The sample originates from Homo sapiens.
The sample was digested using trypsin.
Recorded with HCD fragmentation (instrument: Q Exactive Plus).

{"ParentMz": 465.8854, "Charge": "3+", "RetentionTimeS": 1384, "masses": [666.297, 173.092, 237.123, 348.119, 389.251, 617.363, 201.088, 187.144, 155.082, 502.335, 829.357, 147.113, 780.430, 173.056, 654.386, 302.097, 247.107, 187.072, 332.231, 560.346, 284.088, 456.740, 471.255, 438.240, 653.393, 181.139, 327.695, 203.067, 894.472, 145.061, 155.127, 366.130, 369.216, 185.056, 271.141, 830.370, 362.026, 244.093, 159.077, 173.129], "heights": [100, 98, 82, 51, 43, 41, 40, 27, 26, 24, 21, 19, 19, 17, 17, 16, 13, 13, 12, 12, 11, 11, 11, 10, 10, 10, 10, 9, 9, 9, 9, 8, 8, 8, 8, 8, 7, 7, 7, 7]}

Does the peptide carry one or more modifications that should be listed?
Yes, report a diglycine remnant of ubiquitin on K10.

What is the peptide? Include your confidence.
AEDGENYDIK(gg)K
Match confidence: 0.98

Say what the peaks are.
y(1) 147.11, a(2) 173.09, b(2) 201.09, int. EDG-18 284.09, int. EDG 302.10, y(2) 389.25, int. DIK(gg) 471.26, y(3) 502.34, y(4) 617.36, y(5) 780.43, y(6) 894.47

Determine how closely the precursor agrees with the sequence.
The mass error is +2.1 ppm, as the calculated m/z is 465.8844.

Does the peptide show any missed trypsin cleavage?
No, none.